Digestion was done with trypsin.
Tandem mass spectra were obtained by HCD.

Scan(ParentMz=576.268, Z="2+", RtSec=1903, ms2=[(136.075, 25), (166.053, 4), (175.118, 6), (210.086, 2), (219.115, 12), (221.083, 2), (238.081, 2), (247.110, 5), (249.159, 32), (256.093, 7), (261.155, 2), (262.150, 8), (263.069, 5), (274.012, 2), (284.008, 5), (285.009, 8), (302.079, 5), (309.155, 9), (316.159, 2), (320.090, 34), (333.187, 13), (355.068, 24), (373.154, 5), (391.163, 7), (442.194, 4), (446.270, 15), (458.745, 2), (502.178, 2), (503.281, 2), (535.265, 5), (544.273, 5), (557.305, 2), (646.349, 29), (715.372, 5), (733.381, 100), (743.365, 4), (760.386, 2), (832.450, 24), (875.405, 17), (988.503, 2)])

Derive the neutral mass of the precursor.
From (m/z − 1.00728) × 2 we get 1150.521 Da.

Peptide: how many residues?
Length: 11 residues.

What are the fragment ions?
* 175.118 = y1
* 219.115 = internal M[+15.9949]V-CO
* 247.110 = internal M[+15.9949]V
* 256.093 = b3-CH4SO
* 262.150 = y2
* 263.069 = internal DM[+15.9949]
* 302.079 = b3-H2O
* 316.159 = y3-NH3
* 320.090 = b3
* 333.187 = y3
* 442.194 = b5-CH4SO
* 446.270 = y4
* 544.273 = prec-CH4SO 2+
* 557.305 = y5-H2O
* 646.349 = y6
* 715.372 = y7-H2O
* 733.381 = y7
* 832.450 = y8

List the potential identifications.
#1 GDM[+15.9949]VSAEIASR: firm

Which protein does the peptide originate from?
Proline-rich transmembrane protein 1 (PRRT1, Q99946), residues 256 to 266.